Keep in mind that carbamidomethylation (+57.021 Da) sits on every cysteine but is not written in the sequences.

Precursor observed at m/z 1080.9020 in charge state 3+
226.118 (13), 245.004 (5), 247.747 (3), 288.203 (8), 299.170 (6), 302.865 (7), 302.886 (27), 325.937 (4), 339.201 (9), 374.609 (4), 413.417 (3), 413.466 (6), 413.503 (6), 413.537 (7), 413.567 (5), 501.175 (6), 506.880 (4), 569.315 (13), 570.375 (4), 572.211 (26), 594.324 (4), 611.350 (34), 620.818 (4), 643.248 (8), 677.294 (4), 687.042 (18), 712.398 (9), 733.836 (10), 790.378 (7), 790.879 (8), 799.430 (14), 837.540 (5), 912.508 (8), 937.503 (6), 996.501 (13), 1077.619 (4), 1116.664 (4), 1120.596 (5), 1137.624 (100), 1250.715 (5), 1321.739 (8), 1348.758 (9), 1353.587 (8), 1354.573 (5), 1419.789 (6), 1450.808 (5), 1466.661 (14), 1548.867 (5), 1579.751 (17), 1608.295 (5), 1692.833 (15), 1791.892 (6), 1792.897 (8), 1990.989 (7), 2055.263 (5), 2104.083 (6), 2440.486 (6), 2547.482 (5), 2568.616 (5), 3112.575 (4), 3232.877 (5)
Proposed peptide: CAATN(-nh3)AAGTTQSHVLLLVQALPQISTPPEIR
Match confidence: 0.65
Alternative assignments: something else (confidence 0.35)
Precursor neutral mass: 3239.684 Da
Peak annotations: int PQ 226.118, y2 288.203, int VQA 299.170, int LPQ 339.201, b5 501.175, y10 2+ 569.315, b6 572.211, y5-NH3 594.324, y5 611.350, b7 643.248, b14 2+ 677.294, y6 712.398, b15 2+ 733.836, b16 2+ 790.378, b16 2+ isotope 790.879, y7 799.430, y8 912.508, y10-NH3 1120.596, y10 1137.624, y11 1250.715, y12 1321.739, b14 1353.587, b15 1466.661, y14 1548.867, b16 1579.751, b17 1692.833, b18 1791.892, b18 isotope 1792.897, b20 1990.989, b21 2104.083

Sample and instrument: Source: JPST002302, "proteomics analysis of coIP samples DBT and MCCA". Sample organism: Mus musculus. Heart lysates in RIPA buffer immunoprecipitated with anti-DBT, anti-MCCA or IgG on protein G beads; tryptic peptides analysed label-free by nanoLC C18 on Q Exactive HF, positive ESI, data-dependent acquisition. Proteins were digested with trypsin. The data were collected using HCD fragmentation.